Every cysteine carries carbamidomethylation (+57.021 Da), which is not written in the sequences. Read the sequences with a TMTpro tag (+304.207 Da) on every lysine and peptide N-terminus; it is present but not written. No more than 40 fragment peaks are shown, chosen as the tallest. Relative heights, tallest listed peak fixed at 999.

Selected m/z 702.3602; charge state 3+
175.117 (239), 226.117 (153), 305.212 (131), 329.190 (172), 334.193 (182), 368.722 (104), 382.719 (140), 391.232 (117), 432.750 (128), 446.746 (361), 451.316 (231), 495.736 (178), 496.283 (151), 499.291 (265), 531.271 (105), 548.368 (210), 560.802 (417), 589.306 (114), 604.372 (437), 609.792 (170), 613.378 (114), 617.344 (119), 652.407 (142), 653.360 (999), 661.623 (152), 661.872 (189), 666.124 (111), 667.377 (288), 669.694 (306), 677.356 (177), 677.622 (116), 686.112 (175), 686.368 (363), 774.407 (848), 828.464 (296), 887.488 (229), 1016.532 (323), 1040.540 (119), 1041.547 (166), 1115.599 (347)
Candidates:
#1 GHVS(ph)PQVELPPYLER	firm
Modified residues: phosphorylation on S4
Elemental formula: C86[13C]7H147N22[15N]2O29P
Calculated mass: 2104.0679 Da
Cleavages seen: 7 of 14
Measured neutral mass: 2104.059 Da
Order taken from the database: G1-H2, V3-Q6, P11-E14
Ions assigned: y1 = 175.117 | internal-PQ = 226.117 | cleaved tag = 305.212 | b4-98^2+ = 334.193 | b5-98^2+ = 382.719 | b6-98^2+ = 446.746 | b6^2+ = 495.736 | b7-98^2+ = 496.283 | b2 = 499.291 | b8-98^2+ = 560.802 | b8^2+ = 609.792 | b9-98^2+ = 617.344 | b4-98 = 667.377 | precursor-98^3+ = 669.694 | y5 = 677.356 | y6 = 774.407 | y7 = 887.488 | y8 = 1016.532 | y9 = 1115.599

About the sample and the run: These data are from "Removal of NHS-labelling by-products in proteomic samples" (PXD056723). Organisms in this study: Homo sapiens and Bos taurus. Recorded for this sample: strain: Expi293; material: cell line tryptic peptides; treatment: pooled quench conditions; extract: phosphopeptide enriched (Zr IMAC); pooled channels: Tris, hydroxylamine, methylamine quench. Protease for the digest: trypsin. Run on Orbitrap Ascend, fragmented with HCD.